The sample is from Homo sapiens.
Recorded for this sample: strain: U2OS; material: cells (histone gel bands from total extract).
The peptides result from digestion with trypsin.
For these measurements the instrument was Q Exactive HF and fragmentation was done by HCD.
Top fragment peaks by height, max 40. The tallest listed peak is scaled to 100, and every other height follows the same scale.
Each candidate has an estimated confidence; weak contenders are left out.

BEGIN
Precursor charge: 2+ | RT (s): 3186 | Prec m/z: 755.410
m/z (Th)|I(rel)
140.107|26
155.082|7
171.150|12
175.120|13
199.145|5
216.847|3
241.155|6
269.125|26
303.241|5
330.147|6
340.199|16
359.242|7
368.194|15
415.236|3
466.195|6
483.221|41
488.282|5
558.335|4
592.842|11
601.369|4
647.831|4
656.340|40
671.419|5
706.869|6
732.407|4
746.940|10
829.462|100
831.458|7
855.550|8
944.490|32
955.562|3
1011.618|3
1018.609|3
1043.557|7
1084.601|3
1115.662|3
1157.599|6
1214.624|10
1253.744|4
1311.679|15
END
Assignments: 155.082 = int. PG, 171.150 = a2, 175.120 = y1, 199.145 = b2, 269.125 = int. PGN, 359.242 = y2, 368.194 = int. VPGN, 415.236 = y6^2, 483.221 = int. PGNVD, 488.282 = y3, 601.369 = y4, 647.831 = y11-NH3^2, 656.340 = y11^2, 732.407 = y5, 829.462 = y6, 944.490 = y7, 1043.557 = y8, 1157.599 = y9, 1214.624 = y10, 1311.679 = y11
Best hit: VVPGNVDPMLEK(prop)R - 0.90
Modified residues: propionylation on K12 | Calculated monoisotopic mass: 1508.8021 Da | Intensity explained: 72% | Cleavages seen: 11 of 12 | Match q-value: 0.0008 | Protein match: CMP-N-acetylneuraminate-beta-galactosamide-alpha-2,3-sialyltransferase 1 (ST3GAL1, Q11201) | Position in protein: 123-135 | Observed mass: 1508.805 Da